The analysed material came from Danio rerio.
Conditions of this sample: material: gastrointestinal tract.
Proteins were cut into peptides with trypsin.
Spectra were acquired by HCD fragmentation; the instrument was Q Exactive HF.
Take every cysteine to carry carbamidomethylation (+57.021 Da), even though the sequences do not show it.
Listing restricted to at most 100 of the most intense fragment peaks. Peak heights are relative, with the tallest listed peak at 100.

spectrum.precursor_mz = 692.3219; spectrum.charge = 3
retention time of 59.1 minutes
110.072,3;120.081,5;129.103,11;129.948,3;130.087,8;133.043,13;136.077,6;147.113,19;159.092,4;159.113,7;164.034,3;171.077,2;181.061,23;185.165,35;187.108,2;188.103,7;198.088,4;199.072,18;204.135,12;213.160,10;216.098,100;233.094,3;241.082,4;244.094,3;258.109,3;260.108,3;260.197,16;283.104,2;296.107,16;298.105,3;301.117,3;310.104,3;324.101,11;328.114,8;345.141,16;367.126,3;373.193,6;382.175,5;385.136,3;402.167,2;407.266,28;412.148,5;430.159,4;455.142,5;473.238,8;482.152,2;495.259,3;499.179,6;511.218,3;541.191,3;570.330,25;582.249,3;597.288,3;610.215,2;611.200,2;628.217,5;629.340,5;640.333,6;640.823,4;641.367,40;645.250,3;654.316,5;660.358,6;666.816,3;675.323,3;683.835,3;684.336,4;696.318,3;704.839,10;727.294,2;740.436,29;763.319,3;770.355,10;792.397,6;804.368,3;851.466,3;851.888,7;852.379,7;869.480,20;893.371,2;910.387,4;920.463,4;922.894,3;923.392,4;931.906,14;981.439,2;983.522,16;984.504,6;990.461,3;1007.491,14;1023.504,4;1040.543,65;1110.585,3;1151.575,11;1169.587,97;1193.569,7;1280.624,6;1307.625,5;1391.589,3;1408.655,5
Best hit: LVCYMTNWSQYRPGN[Deamidated]GK, 95%
Mods: deamidation on N15 | Monoisotopic mass: 2073.9401 Da | Share of listed intensity explained: 25% | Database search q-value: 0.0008 | Organism: Danio rerio
Peak identities:
147.113: y1+
204.135: y2+
473.238: y5+
629.340: y6+
792.397: y7+
920.463: y8+
1007.491: y9+
1193.569: y10+
597.288: y10++
1307.625: y11+
654.316: y11++
1408.655: y12+
704.839: y12++
770.355: y13++
851.888: y14++
931.906: y15++
981.439: y16++
213.160: b2+
373.193: b3+
129.103: y1-H2O+
130.087: y1-NH3+
187.108: y2-NH3+
990.461: y9-NH3+
696.318: y12-NH3++
922.894: y15-H2O++
923.392: y15-NH3++
185.165: a2+
455.142: CYM internal
133.043: immonium C(cam)
136.077: immonium Y
159.092: immonium W